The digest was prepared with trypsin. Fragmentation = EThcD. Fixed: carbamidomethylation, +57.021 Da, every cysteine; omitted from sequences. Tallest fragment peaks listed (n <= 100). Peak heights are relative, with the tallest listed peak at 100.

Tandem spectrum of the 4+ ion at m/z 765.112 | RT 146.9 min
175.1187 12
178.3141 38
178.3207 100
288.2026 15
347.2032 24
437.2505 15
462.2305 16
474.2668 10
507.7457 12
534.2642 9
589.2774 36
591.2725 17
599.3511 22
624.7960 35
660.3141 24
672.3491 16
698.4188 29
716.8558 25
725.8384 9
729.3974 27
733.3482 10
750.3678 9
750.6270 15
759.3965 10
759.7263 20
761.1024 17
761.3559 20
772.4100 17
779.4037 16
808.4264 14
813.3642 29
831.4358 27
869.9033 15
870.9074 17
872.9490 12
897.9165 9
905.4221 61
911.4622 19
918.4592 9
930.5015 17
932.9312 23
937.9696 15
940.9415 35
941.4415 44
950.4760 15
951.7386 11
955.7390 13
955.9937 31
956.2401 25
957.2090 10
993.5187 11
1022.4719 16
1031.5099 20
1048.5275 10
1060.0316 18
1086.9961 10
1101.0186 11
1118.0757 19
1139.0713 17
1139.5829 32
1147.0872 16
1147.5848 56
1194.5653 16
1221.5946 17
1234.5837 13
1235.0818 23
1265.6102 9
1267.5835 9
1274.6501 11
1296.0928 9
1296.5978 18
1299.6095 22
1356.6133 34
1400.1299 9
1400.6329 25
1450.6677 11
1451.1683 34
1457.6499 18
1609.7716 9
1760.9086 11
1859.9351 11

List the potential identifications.
KNSDELAQQYAALCDVFVMDAFGTAHR (high, 99%)

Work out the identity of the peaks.
175.1187 = y1, 347.2032 = c3, 462.2305 = c4, 507.7457 = b9²⁺, 589.2774 = b10²⁺, 591.2725 = c5, 624.7960 = b11²⁺, 660.3141 = b12²⁺, 716.8558 = b13²⁺, 733.3482 = y13²⁺, 813.3642 = y14²⁺, 869.9033 = y15²⁺, 905.4221 = y16²⁺, 932.9312 = z17²⁺, 940.9415 = y17²⁺, 941.4415 = y17²⁺ 13C, 1022.4719 = y18²⁺, 1031.5099 = c9, 1101.0186 = c19²⁺, 1194.5653 = c10, 1234.5837 = z22²⁺, 1235.0818 = z22²⁺ 13C, 1265.6102 = c11, 1267.5835 = c22²⁺, 1296.0928 = c23²⁺, 1296.5978 = c23²⁺ 13C, 1356.6133 = z24²⁺, 1400.1299 = z25²⁺, 1400.6329 = z25²⁺ 13C, 1450.6677 = c26²⁺, 1451.1683 = c26²⁺ 13C, 1609.7716 = c14

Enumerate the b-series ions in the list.
b9, b10, b11, b12 and b13.

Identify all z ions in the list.
z17, z22, z24 and z25.

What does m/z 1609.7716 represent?
Ion c14 is the peak at m/z 1609.7716: the first 14 residues (KNSDELAQQYAALC), charge 1+.